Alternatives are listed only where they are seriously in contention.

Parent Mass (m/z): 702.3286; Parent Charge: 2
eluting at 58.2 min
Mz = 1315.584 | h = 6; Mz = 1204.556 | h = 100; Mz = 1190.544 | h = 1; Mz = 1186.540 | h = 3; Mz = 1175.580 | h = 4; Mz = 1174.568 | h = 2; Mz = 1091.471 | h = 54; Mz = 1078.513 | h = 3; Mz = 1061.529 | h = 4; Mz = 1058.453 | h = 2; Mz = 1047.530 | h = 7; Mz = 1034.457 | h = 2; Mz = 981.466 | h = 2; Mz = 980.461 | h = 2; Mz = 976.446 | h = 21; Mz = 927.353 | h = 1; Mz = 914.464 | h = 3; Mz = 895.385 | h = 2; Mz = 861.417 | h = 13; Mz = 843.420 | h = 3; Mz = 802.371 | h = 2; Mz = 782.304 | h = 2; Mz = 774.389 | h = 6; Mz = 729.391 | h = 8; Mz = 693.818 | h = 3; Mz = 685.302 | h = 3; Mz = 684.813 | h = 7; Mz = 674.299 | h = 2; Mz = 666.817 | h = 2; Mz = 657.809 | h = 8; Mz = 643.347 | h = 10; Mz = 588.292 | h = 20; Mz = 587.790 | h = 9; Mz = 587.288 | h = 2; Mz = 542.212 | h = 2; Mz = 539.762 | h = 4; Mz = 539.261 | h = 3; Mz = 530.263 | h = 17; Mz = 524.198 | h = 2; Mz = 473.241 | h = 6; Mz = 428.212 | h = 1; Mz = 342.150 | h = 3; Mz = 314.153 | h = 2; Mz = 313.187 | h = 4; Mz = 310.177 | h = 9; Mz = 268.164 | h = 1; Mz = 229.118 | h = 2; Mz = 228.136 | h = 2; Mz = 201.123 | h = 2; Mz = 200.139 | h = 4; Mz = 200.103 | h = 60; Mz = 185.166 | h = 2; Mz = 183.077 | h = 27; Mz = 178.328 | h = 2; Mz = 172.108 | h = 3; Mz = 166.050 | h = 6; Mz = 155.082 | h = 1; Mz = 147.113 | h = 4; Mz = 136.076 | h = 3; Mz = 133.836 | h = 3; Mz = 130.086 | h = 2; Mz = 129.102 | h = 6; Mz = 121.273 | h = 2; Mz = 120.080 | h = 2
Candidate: AQLDDSMLGYYK, probability 0.99
Elemental formula: C62H94N14O21S; Calculated mass: 1402.6439 Da; Cleavages seen: 11 of 11; Neutral mass: 1402.643 Da; Stretches of unproven order: none
Ions assigned:
147.113: y1
310.177: y2
473.241: y3
530.263: y4
643.347: y5
774.389: y6
861.417: y7
976.446: y8
1091.471: y9
1204.556: y10
666.817: y11^2+
200.103: b2
313.187: b3
428.212: b4
129.102: y1-18
130.086: y1-17
1186.540: y10-18
1315.584: y11-17
657.809: y11-18^2+
183.077: b2-17
172.108: a2
693.818: precursor-17^2+
201.123: int. LD-28
229.118: int. LD
136.076: imm. Y

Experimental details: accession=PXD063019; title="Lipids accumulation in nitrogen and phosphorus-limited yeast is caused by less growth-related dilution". Species listed for the study: Yarrowia lipolytica and Rhodotorula toruloides. Recorded for this sample: strain: IFO0880; material: cells; method: label-free data-dependent acquisition, Orbitrap Fusion Lumos. Protease used: trypsin. Acquired with HCD fragmentation.